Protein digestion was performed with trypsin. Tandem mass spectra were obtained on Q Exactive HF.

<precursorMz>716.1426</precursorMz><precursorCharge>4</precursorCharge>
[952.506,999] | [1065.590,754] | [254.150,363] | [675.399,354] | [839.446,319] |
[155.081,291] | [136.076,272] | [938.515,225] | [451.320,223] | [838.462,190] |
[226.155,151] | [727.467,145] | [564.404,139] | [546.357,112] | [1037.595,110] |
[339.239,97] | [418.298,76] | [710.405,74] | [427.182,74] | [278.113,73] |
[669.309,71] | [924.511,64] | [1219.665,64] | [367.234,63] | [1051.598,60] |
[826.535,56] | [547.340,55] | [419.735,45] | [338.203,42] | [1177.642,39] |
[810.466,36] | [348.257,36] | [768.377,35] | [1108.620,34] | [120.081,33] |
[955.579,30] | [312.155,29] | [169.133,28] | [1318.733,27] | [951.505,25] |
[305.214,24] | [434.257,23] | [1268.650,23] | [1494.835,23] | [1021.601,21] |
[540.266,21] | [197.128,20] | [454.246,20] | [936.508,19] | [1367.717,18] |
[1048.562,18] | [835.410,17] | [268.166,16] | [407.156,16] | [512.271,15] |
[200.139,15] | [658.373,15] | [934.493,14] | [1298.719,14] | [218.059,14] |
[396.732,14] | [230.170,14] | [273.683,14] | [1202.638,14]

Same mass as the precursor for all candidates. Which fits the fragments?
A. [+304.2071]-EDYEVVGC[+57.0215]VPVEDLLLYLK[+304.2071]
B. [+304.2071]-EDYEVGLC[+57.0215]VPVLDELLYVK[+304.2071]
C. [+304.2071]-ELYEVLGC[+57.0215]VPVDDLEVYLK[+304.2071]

The answer is C. b and y ions matched in the spectrum: 4 for A, 3 for B and 16 for C.

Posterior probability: 0.99
Fragment assignments: 136.08 = immonium Y; 305.21 = tag ion; 312.16 = internal PVD; 427.18 = internal PVDD; 434.26 = b1+; 451.32 = y1+; 540.27 = internal PVDDL; 547.34 = b2+; 564.40 = y2+; 669.31 = internal PVDDLE; 710.41 = b3+; 727.47 = y3+; 826.54 = y4+; 839.45 = b4+; 938.52 = b5+; 955.58 = y5+; 1051.60 = b6+; 1108.62 = b7+; 1268.65 = b8+; 1298.72 = y8+; 1367.72 = b9+; 1494.84 = y10+